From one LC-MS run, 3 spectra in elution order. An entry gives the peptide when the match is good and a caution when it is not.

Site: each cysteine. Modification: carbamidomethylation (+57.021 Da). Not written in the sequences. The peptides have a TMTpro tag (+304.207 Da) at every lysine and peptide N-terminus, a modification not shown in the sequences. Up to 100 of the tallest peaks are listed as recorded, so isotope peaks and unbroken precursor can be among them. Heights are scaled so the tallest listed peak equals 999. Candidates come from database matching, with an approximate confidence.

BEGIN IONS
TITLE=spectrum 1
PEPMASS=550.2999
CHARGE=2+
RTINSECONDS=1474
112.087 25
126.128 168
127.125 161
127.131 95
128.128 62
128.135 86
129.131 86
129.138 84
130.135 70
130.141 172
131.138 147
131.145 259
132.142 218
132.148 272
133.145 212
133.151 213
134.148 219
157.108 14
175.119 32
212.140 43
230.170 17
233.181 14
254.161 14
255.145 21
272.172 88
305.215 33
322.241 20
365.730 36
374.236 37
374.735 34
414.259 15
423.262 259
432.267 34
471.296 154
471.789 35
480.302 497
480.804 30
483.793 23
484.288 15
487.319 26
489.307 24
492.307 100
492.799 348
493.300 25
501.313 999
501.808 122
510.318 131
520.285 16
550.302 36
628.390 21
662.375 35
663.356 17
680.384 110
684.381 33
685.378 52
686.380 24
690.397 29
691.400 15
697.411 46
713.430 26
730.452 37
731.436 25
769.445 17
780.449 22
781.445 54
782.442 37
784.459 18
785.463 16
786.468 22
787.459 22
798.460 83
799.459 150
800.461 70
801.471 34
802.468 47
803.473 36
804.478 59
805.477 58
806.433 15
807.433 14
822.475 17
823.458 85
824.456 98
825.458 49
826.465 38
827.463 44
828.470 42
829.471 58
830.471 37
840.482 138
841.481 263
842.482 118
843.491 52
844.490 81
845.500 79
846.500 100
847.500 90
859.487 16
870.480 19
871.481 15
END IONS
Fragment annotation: no ion series assigned
Proposed sequence: no reliable match

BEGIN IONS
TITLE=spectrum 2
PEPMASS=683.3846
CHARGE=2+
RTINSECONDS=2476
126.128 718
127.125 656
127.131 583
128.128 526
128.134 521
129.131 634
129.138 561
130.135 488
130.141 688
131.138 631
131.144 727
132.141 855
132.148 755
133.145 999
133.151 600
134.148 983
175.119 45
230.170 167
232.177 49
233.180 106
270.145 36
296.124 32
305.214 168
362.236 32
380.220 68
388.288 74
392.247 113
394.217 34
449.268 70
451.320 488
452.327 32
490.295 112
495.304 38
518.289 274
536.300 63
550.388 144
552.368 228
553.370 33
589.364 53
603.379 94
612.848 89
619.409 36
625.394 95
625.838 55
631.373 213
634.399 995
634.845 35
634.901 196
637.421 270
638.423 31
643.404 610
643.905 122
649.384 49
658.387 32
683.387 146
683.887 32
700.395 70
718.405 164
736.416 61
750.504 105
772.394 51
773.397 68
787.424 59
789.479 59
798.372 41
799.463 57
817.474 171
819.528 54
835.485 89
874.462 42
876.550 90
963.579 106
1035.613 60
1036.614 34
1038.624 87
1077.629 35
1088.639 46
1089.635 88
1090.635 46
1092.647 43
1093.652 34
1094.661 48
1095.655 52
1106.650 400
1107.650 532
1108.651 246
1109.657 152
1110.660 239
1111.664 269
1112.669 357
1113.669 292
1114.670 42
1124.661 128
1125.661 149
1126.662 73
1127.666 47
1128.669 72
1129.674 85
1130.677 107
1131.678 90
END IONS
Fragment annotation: y1 451.320, y2 550.388, y3 637.421, y4 750.504, b1 392.247, b2 449.268, y3-H2O 619.409, y5-H3PO4 819.528, y6-H3PO4 876.550, b3-H3PO4 518.289, b4-H3PO4 631.373, b5-H3PO4 718.405, b5-H2O 798.372, b6-H3PO4 817.474, parent-H3PO4++ 634.399, parent++ 683.387, whole tag 305.214, reporter ion 126.128, reporter ion 127.125, reporter ion 127.131, reporter ion 128.128, reporter ion 128.134, reporter ion 129.131, reporter ion 129.138, reporter ion 130.135, reporter ion 130.141, reporter ion 131.138, reporter ion 131.144, reporter ion 132.141, reporter ion 132.148, reporter ion 133.145, reporter ion 133.151, reporter ion 134.148, y1 isotope 452.327, parent-H3PO4++ isotope 634.901, y3 isotope 638.423, parent++ isotope 683.887
Proposed sequence: SGS(+79.97)ISVK
Confidence: fairly confident, 90%
Explained intensity: 68%
Protein: Arginine/serine-rich protein PNISR (PNISR, Q8TF01)
Protein positions: 724-730

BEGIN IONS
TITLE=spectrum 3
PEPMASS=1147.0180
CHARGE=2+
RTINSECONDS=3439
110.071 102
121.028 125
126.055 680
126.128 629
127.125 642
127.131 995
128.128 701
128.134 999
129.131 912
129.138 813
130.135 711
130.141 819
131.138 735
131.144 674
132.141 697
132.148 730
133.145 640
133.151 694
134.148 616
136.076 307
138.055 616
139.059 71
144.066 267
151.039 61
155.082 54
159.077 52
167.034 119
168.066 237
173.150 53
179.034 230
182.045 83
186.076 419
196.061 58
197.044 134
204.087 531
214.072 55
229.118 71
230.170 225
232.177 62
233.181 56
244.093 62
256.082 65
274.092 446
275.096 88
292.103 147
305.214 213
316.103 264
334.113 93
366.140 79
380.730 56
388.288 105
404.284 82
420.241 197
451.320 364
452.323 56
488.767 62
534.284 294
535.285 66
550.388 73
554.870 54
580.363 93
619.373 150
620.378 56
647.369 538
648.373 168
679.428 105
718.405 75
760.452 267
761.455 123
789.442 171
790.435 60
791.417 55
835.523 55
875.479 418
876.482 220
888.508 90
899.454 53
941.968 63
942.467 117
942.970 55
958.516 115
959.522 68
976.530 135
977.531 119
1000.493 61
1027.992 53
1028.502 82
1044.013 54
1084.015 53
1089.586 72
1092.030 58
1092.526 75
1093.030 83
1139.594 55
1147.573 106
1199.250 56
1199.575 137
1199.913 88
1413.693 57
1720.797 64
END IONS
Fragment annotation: no ion series assigned
Proposed sequence: unassigned

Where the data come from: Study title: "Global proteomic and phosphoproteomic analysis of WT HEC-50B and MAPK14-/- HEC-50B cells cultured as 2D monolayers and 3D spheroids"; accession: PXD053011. The sample comes from Homo sapiens. Recorded for this sample: strain: HEC-50B; material: cells; time: 12 days culture; extract: phosphopeptides (Fe-NTA enrichment); mixed conditions: wild type and MAPK14 knockout, 2D monolayer and 3D spheroid; fraction: 4. The peptides come from proteins digested with trypsin. The fragmentation method was HCD, and the measurements were made on Orbitrap Exploris 480.